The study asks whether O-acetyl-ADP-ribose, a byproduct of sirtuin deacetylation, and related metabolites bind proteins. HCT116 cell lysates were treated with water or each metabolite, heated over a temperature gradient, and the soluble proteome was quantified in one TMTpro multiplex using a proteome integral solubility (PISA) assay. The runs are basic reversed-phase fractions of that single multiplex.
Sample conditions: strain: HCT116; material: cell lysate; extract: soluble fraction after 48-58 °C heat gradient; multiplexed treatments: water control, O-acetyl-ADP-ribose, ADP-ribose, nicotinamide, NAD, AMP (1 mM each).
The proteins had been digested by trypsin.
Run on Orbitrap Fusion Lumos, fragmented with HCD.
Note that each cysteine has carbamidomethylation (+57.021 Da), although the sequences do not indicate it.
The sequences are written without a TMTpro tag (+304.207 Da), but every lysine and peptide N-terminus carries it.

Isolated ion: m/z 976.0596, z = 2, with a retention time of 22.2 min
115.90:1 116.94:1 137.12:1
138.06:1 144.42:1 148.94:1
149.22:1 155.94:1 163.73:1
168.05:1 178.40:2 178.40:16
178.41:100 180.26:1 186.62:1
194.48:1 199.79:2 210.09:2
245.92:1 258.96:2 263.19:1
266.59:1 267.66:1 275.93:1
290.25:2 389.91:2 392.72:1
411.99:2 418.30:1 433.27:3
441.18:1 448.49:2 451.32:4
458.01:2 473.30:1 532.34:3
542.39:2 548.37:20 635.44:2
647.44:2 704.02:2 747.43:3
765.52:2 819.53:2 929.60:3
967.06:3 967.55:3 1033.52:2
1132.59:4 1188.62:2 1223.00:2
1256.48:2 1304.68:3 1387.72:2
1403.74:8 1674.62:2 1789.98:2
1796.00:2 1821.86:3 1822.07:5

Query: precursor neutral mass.
Neutral mass: 1950.105 Da; formula: (m/z − 1.00728) × 2.

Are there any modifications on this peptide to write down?
Negative.

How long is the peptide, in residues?
Number of residues: 14.

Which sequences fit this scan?
- QVTNGGDGVTAVPK (0.99)

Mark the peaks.
ion	m/z
y2	548.37
b12	1403.74
b9	1132.59
y1	451.32
b1	433.27
b11	1304.68
parent-NH3²⁺	967.55
b4	747.43
b2	532.34
parent-H2O²⁺	967.06
y3	647.44
b8	1033.52
y5	819.53

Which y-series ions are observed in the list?
y1, y2, y3 and y5.